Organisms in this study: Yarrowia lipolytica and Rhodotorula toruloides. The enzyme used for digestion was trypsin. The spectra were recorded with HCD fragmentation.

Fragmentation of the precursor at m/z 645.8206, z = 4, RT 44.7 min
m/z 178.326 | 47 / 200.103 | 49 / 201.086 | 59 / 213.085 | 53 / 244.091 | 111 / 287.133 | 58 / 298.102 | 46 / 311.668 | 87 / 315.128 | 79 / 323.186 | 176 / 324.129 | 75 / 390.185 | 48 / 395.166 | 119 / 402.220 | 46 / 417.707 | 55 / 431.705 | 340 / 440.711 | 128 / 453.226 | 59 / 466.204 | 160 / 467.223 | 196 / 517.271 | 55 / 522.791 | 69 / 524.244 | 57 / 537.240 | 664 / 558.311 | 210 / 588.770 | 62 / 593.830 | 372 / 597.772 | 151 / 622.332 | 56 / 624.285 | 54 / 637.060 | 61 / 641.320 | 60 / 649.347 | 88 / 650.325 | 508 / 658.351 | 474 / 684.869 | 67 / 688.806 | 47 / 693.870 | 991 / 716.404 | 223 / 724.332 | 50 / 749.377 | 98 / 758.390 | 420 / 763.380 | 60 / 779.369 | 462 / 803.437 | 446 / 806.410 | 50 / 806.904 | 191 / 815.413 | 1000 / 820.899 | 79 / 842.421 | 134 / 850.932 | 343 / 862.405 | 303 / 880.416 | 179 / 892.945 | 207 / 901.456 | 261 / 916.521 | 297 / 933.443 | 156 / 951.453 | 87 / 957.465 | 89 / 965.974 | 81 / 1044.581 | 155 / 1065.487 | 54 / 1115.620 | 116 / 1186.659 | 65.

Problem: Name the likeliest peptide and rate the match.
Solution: DAHAAAIETANEAEAAQLSAPSGTRK
Conf.: 99%

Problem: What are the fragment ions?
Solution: {"y16(2+)": 815.413, "y14(2+)": 693.870, "b6": 537.240, "b7": 650.325, "y13(2+)": 658.351, "b8": 779.369, "y8": 803.437, "y15(2+)": 758.390, "y12(2+)": 593.830, "y17(2+)": 850.932, "b9-H2O(2+)": 431.705, "b9-H2O": 862.405, "y9": 916.521, "y18(2+)": 901.456, "y7": 716.404, "y11(2+)": 558.311, "y18-NH3(2+)": 892.945, "b10-H2O(2+)": 467.223, "y16-NH3(2+)": 806.904, "b9": 880.416, "y6(2+)": 323.186, "b5": 466.204, "b10-H2O": 933.443, "y10": 1044.581, "b12(2+)": 597.772, "y17-NH3(2+)": 842.421, "b9(2+)": 440.711, "b4": 395.166, "y11": 1115.620, "internal-NE": 244.091, "y19-NH3(2+)": 957.465, "y13-H2O(2+)": 649.347, "b10": 951.453, "y19(2+)": 965.974, "internal-ANE": 315.128, "b3": 324.129, "y10(2+)": 522.791, "y14-H2O(2+)": 684.869, "y12": 1186.659, "b12-H2O(2+)": 588.770, "precursor-H2O(4+)": 641.320, "internal-EA": 201.086, "internal-TAN": 287.133, "b11-H2O(2+)": 524.244, "a7": 622.332, "b13-H2O(2+)": 624.285, "b11": 1065.487, "b15-H2O(2+)": 724.332, "y16-H2O(2+)": 806.410, "internal-AQ": 200.103, "b8(2+)": 390.185, "b14-H2O(2+)": 688.806, "y8(2+)": 402.220}

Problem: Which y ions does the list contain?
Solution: y6, y7, y8, y9, y10, y11, y12, y13, y14, y15, y16, y17, y18 and y19.

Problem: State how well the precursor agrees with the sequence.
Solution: Theory gives m/z 645.8217; the error is then -1.7 ppm.

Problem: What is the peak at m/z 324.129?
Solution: The signal at m/z 324.129 corresponds to b3, namely the first 3 residues (DAH), charge 1+.

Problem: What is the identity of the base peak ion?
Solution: m/z 815.413 represents y16(2+), namely the last 16 residues (NEAEAAQLSAPSGTRK), charge 2+.